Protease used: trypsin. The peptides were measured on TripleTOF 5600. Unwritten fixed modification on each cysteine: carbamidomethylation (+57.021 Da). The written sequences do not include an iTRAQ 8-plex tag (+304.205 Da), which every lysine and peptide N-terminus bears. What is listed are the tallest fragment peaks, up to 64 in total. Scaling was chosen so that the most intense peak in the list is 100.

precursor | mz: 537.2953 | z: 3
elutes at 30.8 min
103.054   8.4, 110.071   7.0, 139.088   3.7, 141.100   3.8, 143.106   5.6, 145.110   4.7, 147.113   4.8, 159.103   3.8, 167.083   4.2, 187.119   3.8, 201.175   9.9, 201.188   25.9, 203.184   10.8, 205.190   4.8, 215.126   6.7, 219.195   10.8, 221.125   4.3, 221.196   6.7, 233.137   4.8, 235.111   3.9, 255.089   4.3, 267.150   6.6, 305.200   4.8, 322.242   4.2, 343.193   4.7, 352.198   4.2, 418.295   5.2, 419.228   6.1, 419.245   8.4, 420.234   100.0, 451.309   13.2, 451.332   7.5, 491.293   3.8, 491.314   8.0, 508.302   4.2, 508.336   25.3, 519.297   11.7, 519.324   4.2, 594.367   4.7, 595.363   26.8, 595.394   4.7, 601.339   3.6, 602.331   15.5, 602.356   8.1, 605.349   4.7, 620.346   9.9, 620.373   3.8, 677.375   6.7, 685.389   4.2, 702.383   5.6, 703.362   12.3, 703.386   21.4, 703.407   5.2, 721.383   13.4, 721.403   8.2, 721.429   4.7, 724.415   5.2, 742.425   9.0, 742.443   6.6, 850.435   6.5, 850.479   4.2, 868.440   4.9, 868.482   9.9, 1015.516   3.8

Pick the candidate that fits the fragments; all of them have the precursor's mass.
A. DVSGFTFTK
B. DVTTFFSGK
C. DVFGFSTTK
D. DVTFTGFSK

Best fit: B

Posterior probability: 99%
Explained peaks:
b1: 420.23
y1: 451.31
a2: 491.31
y2: 508.34
b2: 519.30
y3: 595.36
b3-H2O: 602.36
b3: 620.35
b4-H2O: 703.39
b4: 721.40
y4-H2O: 724.42
y4: 742.44
b5-H2O: 850.44
b5: 868.48
b6: 1015.52